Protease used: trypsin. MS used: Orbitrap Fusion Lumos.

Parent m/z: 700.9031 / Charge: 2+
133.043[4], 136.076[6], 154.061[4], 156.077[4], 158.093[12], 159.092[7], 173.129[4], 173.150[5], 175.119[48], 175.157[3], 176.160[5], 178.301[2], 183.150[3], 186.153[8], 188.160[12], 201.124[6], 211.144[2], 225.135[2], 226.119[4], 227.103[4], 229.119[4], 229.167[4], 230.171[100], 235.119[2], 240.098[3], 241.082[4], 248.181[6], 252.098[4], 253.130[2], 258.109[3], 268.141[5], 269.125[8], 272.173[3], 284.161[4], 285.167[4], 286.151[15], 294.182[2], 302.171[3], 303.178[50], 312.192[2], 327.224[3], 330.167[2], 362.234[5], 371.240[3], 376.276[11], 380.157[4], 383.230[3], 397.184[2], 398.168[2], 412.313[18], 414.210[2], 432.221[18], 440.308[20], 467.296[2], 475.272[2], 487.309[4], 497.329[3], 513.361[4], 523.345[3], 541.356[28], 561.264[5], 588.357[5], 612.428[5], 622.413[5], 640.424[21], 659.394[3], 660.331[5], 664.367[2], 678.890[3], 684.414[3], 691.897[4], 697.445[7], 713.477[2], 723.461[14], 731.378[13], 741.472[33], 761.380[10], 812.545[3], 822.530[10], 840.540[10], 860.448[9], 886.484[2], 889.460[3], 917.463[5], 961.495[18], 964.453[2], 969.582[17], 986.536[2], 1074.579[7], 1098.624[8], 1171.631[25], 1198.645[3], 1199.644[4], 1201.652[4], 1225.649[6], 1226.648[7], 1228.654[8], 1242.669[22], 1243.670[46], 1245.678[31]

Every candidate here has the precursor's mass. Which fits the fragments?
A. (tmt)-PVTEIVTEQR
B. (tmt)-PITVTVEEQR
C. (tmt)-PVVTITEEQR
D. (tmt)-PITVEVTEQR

B fits best.

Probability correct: 99%
Ions assigned:
y1-NH3: 158.093
TV-CO internal: 173.129
y1: 175.119
TV internal: 201.124
VE internal: 229.119
tag ion: 230.171
EQ-H2O internal: 240.098
EQ internal: 258.109
TVT-H2O internal: 284.161
y2-H2O: 285.167
y2-NH3: 286.151
TVT internal: 302.171
y2: 303.178
b1: 327.224
TVE internal: 330.167
a2: 412.313
y3-H2O: 414.210
y3: 432.221
b2: 440.308
a3: 513.361
b3-H2O: 523.345
b3: 541.356
y4: 561.264
a4: 612.428
b4-H2O: 622.413
b4: 640.424
y5: 660.331
prec-H2O^2: 691.897
a5: 713.477
b5-H2O: 723.461
b5: 741.472
y6: 761.380
a6: 812.545
b6-H2O: 822.530
b6: 840.540
y7: 860.448
y8: 961.495
b7: 969.582
y9: 1074.579
b8: 1098.624